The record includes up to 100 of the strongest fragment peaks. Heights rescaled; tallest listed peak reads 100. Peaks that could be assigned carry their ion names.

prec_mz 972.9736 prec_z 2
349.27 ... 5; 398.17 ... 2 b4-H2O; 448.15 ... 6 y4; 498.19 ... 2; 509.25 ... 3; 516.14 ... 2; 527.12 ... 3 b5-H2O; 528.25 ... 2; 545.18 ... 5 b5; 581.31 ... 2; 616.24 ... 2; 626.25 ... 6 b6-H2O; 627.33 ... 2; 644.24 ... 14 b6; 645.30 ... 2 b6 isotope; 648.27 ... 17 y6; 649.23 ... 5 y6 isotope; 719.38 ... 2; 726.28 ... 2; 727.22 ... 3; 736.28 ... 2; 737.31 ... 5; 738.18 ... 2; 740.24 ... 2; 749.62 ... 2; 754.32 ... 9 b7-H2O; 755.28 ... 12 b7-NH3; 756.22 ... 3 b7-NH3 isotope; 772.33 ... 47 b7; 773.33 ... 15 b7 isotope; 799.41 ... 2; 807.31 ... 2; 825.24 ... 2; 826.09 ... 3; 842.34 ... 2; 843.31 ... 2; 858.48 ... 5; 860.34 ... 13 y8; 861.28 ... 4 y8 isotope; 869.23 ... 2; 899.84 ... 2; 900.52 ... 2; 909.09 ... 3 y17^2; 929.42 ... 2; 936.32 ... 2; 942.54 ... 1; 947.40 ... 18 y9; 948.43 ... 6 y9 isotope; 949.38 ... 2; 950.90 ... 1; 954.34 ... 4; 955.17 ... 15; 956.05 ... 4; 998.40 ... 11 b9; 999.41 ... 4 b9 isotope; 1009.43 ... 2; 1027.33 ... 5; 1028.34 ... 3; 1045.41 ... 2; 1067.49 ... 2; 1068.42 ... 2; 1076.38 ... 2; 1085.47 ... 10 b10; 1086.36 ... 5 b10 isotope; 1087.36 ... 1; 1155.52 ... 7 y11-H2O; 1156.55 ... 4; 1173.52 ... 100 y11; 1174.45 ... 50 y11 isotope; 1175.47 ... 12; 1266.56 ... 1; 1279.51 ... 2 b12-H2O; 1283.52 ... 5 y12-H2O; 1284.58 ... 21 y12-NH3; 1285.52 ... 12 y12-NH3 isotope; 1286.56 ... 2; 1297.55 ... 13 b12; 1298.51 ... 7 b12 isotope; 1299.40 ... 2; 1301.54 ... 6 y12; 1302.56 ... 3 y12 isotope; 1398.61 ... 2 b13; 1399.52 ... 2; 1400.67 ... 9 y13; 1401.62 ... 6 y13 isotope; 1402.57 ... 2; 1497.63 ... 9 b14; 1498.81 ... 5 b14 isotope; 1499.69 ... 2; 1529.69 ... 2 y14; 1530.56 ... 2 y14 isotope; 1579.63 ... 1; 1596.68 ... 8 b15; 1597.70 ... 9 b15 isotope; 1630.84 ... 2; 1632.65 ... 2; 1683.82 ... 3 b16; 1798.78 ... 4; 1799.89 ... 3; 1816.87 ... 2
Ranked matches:
1. KGETEVQPESPDTVVSDK (confidence 0.99)
Mods: none
Molecular formula: C81H133N21O34
Intensity explained: 77%
Cleavages seen: 12 of 17
Measured neutral mass: 1943.933 Da
Cleavage: one end was not made by the enzyme

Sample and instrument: Sample conditions: organism: Homo sapiens; material: blood serum; extract: polymeric IgA1 fraction. Enzymatic digestion was performed using trypsin. Tandem mass spectra were obtained on LTQ Orbitrap Velos. Fragment masses are of low resolution, good to about 0.5 m/z.